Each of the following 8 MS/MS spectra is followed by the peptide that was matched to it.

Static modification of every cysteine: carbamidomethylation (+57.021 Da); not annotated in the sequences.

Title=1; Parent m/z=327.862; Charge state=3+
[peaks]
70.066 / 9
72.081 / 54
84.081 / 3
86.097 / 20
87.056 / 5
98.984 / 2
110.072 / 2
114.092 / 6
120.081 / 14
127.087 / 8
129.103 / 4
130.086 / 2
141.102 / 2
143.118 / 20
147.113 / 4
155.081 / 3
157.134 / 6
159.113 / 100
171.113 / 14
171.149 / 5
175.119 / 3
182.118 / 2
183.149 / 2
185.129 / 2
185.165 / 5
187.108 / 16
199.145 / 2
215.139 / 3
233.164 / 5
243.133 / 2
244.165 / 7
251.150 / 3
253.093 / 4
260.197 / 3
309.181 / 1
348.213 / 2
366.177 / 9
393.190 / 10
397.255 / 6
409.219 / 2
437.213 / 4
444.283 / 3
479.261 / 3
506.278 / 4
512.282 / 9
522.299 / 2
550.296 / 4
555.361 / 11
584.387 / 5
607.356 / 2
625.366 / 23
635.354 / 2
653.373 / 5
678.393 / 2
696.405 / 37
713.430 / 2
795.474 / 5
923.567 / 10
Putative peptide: SVVALDHLK, 99%
Explained intensity: 72%
Bond coverage: 7 of 8
From protein: Putative transcription elongation factor SPT5 homolog 1 (At4g08350, Q9STN3)
Residues the ladder does not order: S1-V2
Annotated peaks: a2 159.113, immonium V 72.081, y6 696.405, y5 625.366, immonium L/I 86.097, int VA-28 143.118, b2 187.108, int VA 171.113, y4 512.282, int LDH 366.177, y3 397.255, int AL-28 157.134, int VV-28 171.149, y7 795.474, y1 147.113, int DH 253.093, int ALDH 437.213, y1-18 129.103, immonium K-17 84.081, int LDHL 479.261, y2 260.197, int HL 251.150, y5-18 607.356, immonium H 110.072, int VV 199.145, y1-17 130.086, y6-18 678.393, int AL 185.129

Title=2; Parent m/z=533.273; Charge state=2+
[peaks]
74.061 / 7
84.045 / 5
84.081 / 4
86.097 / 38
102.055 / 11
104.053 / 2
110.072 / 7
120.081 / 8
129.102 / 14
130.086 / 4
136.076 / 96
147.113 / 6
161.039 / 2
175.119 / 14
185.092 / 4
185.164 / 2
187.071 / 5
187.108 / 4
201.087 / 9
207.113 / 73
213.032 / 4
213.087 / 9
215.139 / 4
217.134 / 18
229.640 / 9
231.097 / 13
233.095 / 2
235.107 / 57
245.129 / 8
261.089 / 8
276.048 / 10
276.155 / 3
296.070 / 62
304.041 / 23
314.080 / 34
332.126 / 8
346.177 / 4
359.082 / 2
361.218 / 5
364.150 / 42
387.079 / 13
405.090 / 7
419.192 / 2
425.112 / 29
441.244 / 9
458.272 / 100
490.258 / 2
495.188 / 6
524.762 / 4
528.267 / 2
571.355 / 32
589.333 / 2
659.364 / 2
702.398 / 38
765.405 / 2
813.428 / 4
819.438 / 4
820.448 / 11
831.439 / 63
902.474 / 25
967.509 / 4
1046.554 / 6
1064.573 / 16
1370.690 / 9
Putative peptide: YAEMIPSVR, 99%
Explained intensity: 65%
Bond coverage: 7 of 8
From protein: Actin-related protein 4 (ARP4, Q84M92)
Residues the ladder does not order: S7-V8
Annotated peaks: y4 458.272, immonium Y 136.076, a2 207.113, y7 831.439, b2 235.107, b3 364.150, immonium L/I 86.097, y6 702.398, y5 571.355, y8 902.474, y1 175.119, immonium E 102.055, y4(2+) 229.640, y4-17 441.244, int AE 201.087, int AEM 332.126, int EM 261.089, b4 495.188, y3 361.218, immonium E-18 84.045, y7-18 813.428, int SV 187.108, precursor-17(2+) 524.762, int PS 185.092, int EM-28 233.095, immonium M 104.053

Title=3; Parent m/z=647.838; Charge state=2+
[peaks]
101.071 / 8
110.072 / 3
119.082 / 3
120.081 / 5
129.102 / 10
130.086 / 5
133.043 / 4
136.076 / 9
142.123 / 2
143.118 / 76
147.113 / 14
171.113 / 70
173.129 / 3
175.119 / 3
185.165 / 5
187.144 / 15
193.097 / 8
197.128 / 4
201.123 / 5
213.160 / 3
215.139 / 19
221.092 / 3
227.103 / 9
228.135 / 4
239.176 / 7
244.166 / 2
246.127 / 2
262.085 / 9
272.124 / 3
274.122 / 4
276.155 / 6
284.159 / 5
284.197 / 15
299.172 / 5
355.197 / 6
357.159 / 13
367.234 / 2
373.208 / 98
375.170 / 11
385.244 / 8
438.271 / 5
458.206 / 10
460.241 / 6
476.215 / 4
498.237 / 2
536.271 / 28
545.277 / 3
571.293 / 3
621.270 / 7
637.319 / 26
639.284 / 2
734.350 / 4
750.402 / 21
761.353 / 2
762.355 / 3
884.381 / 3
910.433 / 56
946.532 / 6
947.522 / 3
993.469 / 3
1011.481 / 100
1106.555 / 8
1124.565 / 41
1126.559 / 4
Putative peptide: AVITCLTYPEK, 99%
Explained intensity: 85%
Bond coverage: 9 of 10
Residues the ladder does not order: A1-V2
Annotated peaks: y8 1011.481, y3 373.208, a2 143.118, b2 171.113, y7 910.433, y9 1124.565, y4 536.271, y5 637.319, y6 750.402, int IT 215.139, b3 284.197, int IT-28 187.144, y1 147.113, int ITC-18 357.159, int ITC 375.170, y1-18 129.102, immonium Y 136.076, int TC 262.085, int PE 227.103, y9-18 1106.555, b4 385.244, y2 276.155, y3-18 355.197, y1-17 130.086, int VI-28 185.165, int CL 274.122, int IT-18 197.128, immonium C(cam) 133.043, int TCLT 476.215, y8-18 993.469, int VI 213.160, b5 545.277, b4-18 367.234, int CL-28 246.127

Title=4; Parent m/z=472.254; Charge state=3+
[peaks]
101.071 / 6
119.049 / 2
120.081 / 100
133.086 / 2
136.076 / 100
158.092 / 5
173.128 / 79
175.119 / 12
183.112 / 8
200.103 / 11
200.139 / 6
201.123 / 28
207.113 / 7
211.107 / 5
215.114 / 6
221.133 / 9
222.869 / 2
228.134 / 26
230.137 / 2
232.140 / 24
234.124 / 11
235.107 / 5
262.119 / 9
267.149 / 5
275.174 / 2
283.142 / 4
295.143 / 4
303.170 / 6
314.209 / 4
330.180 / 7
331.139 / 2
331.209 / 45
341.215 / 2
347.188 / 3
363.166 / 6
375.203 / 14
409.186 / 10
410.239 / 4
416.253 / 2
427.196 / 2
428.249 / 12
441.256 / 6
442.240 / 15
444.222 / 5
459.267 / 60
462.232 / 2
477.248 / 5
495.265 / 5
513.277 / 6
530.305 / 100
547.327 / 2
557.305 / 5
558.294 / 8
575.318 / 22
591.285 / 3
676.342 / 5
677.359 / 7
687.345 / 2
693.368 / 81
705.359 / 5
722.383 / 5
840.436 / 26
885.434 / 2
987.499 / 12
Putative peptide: SLLNFFYAQVGR, 99%
Explained intensity: 92%
Bond coverage: 10 of 11
From protein: Phragmoplastin DRP1C (DRP1C, Q8LF21)
Residues the ladder does not order: S1-L2
Annotated peaks: immonium Y 136.076, immonium F 120.081, y5 530.305, y6 693.368, a2 173.128, y4 459.267, y3 331.209, b2 201.123, int LN 228.134, y7 840.436, y2 232.140, b5 575.318, y4-17 442.240, int LNF 375.203, y1 175.119, y8 987.499, b4 428.249, int NF-28 234.124, int AQ 200.103, int NFF 409.186, int NF 262.119, b2-18 183.112, b5-17 558.294, int YA-28 207.113, y5-17 513.277, int YAQ 363.166, immonium Q 101.071, y4-18 441.256, int LN-28 200.139, y2-17 215.114, b5-18 557.305, int FF-28 267.149, y1-17 158.092, y6-17 676.342, int YA 235.107, b6-17 705.359, b6 722.383, b3 314.209, int FF 295.143, b4-18 410.239, y6(2+) 347.188, a5 547.327, int YAQV 462.232, int LLN 341.215, y4(2+) 230.137

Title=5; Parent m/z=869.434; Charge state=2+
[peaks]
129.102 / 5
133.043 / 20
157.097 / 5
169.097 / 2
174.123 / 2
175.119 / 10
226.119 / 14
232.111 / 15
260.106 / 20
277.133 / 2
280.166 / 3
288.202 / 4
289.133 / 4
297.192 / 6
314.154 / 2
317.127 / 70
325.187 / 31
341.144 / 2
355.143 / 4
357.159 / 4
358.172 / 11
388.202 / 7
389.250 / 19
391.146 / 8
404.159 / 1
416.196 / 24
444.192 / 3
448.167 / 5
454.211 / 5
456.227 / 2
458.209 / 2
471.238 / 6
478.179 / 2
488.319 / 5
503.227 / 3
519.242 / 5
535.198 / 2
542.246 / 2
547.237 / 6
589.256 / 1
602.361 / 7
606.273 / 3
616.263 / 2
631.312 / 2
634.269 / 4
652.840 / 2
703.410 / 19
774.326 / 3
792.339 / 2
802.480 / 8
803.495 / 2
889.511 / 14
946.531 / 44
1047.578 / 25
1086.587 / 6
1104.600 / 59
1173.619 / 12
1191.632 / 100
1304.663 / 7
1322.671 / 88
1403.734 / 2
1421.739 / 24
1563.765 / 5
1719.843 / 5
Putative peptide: GVCVMSGTGSVTNVTIR, 99%
Explained intensity: 84%
Bond coverage: 15 of 16
Residues the ladder does not order: G1-V2
Annotated peaks: y12 1191.632, y13 1322.671, b3 317.127, y11 1104.600, y9 946.531, y10 1047.578, y14 1421.739, b4 416.196, immonium C(cam) 133.043, int VC 260.106, y3 389.250, y6 703.410, int VC-28 232.111, y8 889.511, y12-18 1173.619, y1 175.119, y7 802.480, int CVM 391.146, y13-18 1304.663, y5 602.361, a4 388.202, b5 547.237, y11-18 1086.587, y4 488.319, a5 519.242, b2 157.097, a2 129.102, b6 634.269, y2 288.202, a3 289.133, b8-18 774.326, a6 606.273, y14-18 1403.734, int CVMS 478.179, b8 792.339, y13-18(2+) 652.840, b6-18 616.263

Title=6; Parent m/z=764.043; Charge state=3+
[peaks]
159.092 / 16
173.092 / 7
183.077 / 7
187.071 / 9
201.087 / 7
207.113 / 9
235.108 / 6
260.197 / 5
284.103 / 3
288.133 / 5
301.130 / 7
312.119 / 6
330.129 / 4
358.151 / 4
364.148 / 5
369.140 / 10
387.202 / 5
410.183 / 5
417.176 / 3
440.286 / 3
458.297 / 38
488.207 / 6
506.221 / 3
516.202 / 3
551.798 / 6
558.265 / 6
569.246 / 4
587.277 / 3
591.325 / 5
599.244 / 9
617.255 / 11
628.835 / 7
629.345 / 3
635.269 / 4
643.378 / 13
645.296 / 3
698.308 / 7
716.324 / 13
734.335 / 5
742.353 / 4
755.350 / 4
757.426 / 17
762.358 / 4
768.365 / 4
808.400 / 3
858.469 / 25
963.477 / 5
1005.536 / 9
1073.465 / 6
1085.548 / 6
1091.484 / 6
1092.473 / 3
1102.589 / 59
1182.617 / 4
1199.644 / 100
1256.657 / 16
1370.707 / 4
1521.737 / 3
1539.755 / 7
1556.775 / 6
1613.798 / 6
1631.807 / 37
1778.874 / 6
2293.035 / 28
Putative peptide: EAEGFTVWNGPPFTNGQPTLK, 99%
Explained intensity: 70%
Bond coverage: 14 of 20
Residues the ladder does not order: E1-A2, G4-T6, G16-Q17, P18-T19, L20-K21
Annotated peaks: y11 1199.644, y10 1102.589, y4 458.297, y8 858.469, y7 757.426, y12 1256.657, immonium W 159.092, y6 643.378, b7-18 716.324, b6-18 617.255, b4-18 369.140, int EG 187.071, y9 1005.536, b2 201.087, b2-18 183.077, y14-17 1539.755, a2 173.092, int WN 301.130, y12(2+) 628.835, y14 1556.775, b10-18 1073.465, b3-18 312.119, b10 1091.484, y10(2+) 551.798, b7 734.335, y11-18(2+) 591.325, int TVW 387.202, y2 260.197, b6 635.269, int WNG 358.151, y13 1370.707, y11-17 1182.617, b3 330.129, int PFTNGQ 645.296, y4-18 440.286

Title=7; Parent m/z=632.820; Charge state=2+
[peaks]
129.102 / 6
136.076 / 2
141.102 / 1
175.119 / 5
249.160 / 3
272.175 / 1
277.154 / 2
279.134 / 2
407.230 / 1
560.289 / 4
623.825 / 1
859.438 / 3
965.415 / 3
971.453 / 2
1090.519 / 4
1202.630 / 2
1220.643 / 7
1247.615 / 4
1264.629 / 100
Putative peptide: YLEALDRNDR, 90%
Explained intensity: 82%
Bond coverage: 4 of 9
Residues the ladder does not order: Y1-L2, A4-D6, R7-D9
Annotated peaks: precursor 1264.629, y1 175.119, y4 560.289, b9 1090.519, y7 859.438, a2 249.160, immonium Y 136.076, b2 277.154, y8-17 971.453

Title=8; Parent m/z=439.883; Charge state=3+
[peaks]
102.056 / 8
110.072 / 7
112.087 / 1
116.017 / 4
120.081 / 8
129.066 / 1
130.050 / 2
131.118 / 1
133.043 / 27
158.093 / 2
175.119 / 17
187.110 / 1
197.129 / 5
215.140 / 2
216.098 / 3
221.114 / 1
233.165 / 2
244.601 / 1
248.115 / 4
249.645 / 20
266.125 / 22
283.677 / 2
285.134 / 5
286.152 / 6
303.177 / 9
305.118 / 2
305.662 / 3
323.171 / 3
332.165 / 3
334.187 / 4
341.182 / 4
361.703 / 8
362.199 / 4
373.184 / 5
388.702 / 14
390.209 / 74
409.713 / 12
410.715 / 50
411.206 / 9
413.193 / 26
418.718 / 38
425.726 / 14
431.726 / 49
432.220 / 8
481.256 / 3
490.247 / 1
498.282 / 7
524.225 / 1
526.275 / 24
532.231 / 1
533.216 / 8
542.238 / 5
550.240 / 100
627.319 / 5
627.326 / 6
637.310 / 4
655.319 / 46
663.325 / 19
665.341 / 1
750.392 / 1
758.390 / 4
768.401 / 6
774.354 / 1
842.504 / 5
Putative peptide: GAHFIELCSQR, 99%
Explained intensity: 61%
Bond coverage: 9 of 10
Residues the ladder does not order: G1-A2
Annotated peaks: y4 550.240, y3 390.209, b6 655.319, immonium C(cam) 133.043, b4 413.193, b5 526.275, b3 266.125, y5 663.325, y1 175.119, y2 303.177, immonium F 120.081, immonium E 102.056, y4-17 533.216, a5 498.282, immonium H 110.072, b7 768.401, y2-17 286.152, a6 627.326, y3-17 373.184, int HF 285.134, b3-18 248.115, b6-18 637.310, int SQ 216.098, y5(2+) 332.165, y1-17 158.093, b7-18 750.392, y6-18 774.354, b2 129.066, immonium R-17 112.087, y4-18 532.231

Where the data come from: This one is from Arabidopsis thaliana. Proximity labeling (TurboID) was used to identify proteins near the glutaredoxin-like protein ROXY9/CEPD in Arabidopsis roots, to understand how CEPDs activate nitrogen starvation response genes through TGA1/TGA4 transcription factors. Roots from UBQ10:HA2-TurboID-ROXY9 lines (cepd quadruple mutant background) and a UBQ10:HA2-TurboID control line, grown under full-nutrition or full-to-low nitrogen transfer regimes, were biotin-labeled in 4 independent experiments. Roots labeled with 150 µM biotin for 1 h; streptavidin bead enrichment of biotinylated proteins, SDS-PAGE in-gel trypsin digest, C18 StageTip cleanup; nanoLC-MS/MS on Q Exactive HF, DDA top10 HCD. Protease for the digest: trypsin. Measured on Q Exactive HF. Note that fragments of known charge are reported as if singly charged.